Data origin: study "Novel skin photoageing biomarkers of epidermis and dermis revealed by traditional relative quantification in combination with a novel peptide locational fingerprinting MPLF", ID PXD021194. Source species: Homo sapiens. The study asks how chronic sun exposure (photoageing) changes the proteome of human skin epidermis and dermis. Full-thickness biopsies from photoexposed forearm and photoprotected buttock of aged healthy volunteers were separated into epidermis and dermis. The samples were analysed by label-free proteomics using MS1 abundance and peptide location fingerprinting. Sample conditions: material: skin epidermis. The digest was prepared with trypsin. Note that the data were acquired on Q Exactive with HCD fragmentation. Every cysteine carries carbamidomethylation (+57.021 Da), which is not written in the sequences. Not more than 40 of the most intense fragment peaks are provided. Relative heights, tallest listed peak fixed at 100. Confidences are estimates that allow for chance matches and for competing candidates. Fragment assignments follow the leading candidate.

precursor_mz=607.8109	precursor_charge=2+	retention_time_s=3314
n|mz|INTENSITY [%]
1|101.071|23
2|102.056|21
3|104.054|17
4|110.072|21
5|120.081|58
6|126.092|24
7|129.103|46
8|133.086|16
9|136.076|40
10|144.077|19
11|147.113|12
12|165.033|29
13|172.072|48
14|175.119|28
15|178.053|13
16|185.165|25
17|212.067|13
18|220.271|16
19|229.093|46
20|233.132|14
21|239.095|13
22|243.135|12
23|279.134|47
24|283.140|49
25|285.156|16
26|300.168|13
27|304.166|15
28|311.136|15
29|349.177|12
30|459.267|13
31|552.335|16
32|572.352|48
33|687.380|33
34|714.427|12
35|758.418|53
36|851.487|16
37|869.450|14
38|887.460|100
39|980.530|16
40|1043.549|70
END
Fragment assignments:
m/z 175.119: y(1) +R
m/z 459.267: y(4) +NGL
m/z 572.352: y(5) +I
m/z 687.380: y(6) +D
m/z 758.418: y(7) +A
m/z 887.460: y(8) +E
m/z 1043.549: y(10) +GV
m/z 172.072: b(1) +(carb)-Q
m/z 229.093: b(2) +G
m/z 869.450: y(8)-H2O
m/z 212.067: b(2)-NH3
m/z 311.136: b(3)-NH3
m/z 144.077: a(1)
m/z 300.168: a(3)
m/z 285.156: int(ING)
m/z 101.071: immonium Q
m/z 102.056: immonium E
Assignment: (carb)-QGVEADINGLR (0.80)
Neutral mass: 1213.607 Da